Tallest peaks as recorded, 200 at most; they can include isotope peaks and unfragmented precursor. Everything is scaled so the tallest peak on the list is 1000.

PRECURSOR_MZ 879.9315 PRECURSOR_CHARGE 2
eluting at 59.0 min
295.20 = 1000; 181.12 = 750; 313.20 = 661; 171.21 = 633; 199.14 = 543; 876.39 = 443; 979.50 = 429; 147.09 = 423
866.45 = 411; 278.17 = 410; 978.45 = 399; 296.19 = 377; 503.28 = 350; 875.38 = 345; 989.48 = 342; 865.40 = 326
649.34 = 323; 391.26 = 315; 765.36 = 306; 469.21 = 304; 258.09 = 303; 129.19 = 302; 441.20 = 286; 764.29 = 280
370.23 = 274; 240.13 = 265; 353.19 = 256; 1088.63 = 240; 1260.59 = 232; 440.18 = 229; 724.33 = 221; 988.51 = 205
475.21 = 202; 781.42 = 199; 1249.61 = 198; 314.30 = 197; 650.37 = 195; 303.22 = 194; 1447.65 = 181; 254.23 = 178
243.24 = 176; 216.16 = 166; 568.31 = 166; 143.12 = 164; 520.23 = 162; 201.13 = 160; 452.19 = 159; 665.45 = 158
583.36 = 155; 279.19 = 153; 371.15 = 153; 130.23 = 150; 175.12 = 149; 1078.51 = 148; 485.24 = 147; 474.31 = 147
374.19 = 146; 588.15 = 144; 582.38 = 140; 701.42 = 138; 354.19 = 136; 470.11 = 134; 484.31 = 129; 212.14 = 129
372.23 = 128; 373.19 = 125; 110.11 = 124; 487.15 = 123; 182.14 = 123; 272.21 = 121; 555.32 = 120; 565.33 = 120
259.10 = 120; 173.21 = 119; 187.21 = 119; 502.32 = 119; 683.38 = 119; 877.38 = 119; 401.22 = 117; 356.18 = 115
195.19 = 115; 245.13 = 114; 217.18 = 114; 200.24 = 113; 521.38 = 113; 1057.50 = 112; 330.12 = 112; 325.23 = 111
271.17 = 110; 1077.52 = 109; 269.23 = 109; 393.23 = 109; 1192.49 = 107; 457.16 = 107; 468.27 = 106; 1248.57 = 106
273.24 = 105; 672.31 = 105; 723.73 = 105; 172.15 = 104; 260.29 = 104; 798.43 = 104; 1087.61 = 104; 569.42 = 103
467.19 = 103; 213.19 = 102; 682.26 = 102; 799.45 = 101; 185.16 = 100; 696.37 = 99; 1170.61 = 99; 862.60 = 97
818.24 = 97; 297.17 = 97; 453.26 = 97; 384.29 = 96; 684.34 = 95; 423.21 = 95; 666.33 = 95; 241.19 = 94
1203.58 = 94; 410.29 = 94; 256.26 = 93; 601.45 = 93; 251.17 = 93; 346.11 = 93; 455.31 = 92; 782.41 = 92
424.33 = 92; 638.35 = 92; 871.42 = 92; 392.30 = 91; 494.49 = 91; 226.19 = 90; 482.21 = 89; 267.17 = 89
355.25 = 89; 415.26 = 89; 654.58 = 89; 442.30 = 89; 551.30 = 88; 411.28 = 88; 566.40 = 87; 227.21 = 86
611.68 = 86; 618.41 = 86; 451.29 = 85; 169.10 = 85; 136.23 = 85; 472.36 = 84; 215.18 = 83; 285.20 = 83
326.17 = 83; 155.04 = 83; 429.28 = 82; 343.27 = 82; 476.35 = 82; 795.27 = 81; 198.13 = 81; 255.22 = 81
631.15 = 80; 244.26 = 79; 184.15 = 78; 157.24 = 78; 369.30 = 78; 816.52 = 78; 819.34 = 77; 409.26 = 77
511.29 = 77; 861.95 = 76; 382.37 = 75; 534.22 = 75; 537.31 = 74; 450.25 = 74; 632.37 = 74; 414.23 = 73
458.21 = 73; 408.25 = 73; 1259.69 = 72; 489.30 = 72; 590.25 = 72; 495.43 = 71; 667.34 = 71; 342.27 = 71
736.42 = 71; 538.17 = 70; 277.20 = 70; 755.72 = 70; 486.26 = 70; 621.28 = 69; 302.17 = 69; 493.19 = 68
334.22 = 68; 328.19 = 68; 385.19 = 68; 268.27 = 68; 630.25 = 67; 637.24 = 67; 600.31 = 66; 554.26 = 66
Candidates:
1. PTNPTGNVITDEELMK (confident, 99%)
Molecular formula: C74H123N19O28S; Mass error: -1.2 ppm; Matched intensity: 29%; Bonds covered: 14 of 15; Observed mass: 1757.848 Da; Order taken from the database: P1-T2
Assignments: 129.19 (y1-H2O), 147.09 (y1), 171.21 (a2), 181.12 (b2-H2O), 199.14 (b2), 278.17 (y2), 285.20 (a3), 295.20 (b3-H2O), 313.20 (b3), 374.19 (y3-NH3), 382.37 (a4), 391.26 (y3), 393.23 (b4-NH3), 410.29 (b4), 493.19 (b5-H2O), 502.32 (y4-H2O), 503.28 (y4-NH3), 511.29 (b5), 520.23 (y4), 551.30 (b6-NH3), 568.31 (b6), 649.34 (y5), 682.26 (b7), 764.29 (y6), 781.42 (b8), 782.41 (b8 isotope), 865.40 (y7), 978.45 (y8), 1077.52 (y9), 1248.57 (y11)

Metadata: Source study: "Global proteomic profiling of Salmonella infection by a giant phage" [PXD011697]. Species sampled: Salmonella phage SPN3US. Conditions of this sample: material: cells; medium: M9CA medium with glucose. Proteolysis was carried out with trypsin. The data come from Orbitrap Fusion Lumos. The fragment scans are low resolution (about ±0.5 m/z).